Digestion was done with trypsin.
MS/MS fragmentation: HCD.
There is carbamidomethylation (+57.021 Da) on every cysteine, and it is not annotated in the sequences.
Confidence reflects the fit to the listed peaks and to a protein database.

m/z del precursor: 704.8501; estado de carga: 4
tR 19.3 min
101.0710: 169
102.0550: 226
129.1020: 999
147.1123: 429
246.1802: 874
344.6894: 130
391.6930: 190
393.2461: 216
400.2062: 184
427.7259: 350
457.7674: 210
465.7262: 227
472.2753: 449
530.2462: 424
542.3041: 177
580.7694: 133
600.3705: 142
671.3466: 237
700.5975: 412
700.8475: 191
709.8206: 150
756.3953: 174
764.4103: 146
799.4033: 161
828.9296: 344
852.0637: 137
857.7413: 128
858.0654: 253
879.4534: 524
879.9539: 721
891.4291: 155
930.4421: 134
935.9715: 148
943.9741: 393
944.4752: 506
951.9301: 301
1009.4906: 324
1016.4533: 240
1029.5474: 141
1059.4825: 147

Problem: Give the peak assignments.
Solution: 147.11 y1 | 246.18 y2 | 472.28 y4 | 600.37 y5 | 393.25 y7^2+ | 457.77 y8^2+ | 1029.55 y9 | 764.41 y13^2+ | 828.93 y14^2+ | 879.45 y15^2+ | 943.97 y16^2+ | 1009.49 y17^2+ | 542.30 b4 | 671.35 b5 | 799.40 b6 | 400.21 b6^2+ | 930.44 b7 | 465.73 b7^2+ | 1059.48 b8 | 530.25 b8^2+ | 580.77 b9^2+ | 951.93 b15^2+ | 1016.45 b16^2+ | 857.74 b21^3+ | 129.10 y1-H2O | 391.69 b6-NH3^2+ | 700.60 precursor-NH3^4+ | 101.07 Imm-Q | 102.06 Imm-E | 700.85 precursor-NH3^4+ M+1 | 879.95 y15^2+ M+1 | 944.48 y16^2+ M+1

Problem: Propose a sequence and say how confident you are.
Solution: {"RKQEEQMETEQQNKDEGKKPEVK": "confident"}

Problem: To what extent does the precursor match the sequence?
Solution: The theoretical value, m/z 704.8515, yields a relative error of -2.0 ppm.